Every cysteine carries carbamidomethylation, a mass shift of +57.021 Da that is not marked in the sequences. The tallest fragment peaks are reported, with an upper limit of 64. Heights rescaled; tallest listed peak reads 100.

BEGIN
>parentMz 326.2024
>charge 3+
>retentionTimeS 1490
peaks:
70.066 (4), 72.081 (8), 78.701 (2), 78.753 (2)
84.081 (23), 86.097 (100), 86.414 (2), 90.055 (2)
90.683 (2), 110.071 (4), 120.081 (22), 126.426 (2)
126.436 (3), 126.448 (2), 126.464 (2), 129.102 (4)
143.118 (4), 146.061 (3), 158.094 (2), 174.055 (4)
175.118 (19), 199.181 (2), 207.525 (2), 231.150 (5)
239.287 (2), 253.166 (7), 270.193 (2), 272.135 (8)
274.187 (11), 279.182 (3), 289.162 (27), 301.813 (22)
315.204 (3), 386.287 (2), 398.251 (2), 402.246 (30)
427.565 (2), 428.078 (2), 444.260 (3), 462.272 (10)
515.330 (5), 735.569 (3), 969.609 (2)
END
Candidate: KSVFLINR (near certain)
Modifications: none; Mass error: -1.2 ppm; Backbone bonds with an ion: 5 of 7; Source protein: Exo-1,4-beta-D-glucosaminidase (SMACR_05835, A0A8S8ZJT7); Organism: Sordaria macrospora; Observed mass: 975.585 Da
Matched peaks:
72.081,Imm-V
84.081,Imm-K-NH3
86.097,Imm-L/I
120.081,Imm-F
158.094,y1-NH3
175.118,y1
272.135,y2-NH3
289.162,y2
315.204,b3
402.246,y3
444.260,b4-H2O
462.272,b4
515.330,y4

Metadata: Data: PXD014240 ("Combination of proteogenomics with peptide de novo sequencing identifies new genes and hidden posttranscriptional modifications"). The sample was taken from Sordaria macrospora. Sample details: strain: R19027 (wild type); genotype: wild type; genome: PRJNA391581; material: mycelium; time: 7 days; medium: BMM liquid medium; method: trypsin digestion, pH 8. enzyme=trypsin.